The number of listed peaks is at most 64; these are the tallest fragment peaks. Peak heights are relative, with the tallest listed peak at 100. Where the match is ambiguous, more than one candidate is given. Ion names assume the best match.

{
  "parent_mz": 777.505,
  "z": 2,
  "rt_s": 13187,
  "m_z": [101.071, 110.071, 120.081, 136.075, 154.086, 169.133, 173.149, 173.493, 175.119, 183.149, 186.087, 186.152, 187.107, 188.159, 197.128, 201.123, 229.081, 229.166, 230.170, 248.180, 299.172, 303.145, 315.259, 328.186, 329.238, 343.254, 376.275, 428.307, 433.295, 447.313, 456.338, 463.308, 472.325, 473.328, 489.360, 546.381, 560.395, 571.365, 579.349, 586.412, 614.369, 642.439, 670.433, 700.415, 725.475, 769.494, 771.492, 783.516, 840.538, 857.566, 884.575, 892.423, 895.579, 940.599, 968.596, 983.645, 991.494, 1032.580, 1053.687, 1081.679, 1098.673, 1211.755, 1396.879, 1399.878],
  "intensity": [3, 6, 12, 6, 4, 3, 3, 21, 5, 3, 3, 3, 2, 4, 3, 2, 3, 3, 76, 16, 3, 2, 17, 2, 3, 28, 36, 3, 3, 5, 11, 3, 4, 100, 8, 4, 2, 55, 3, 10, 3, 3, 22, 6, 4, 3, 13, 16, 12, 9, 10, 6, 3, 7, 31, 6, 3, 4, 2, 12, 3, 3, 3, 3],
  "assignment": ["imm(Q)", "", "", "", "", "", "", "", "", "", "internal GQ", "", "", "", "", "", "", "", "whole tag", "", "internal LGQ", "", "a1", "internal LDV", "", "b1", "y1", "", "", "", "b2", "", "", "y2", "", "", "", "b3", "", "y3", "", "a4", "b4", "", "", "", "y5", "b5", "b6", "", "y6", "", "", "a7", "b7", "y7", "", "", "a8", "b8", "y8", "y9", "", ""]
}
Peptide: [TMT6plex]-ILDVLGQIPK[TMT6plex]
ID confidence: very high
Other possibilities: nothing close
Modified residues: a TMT 6/10/11-plex tag on the N-terminus and a TMT 6/10/11-plex tag on K10
Chemical formula: C67[13C]8H130N14[15N]2O18
Calculated mass: 1552.9958 Da
Matched intensity: 72%
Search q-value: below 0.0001
Precursor neutral mass: 1552.995 Da
Order not shown by the fragments: none

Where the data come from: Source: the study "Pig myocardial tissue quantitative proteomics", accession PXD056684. Source species: Sus scrofa domesticus. The sample: strain: Large White; material: myocardial tissue. Proteins were digested with trypsin. Run on Orbitrap Fusion, fragmented with HCD.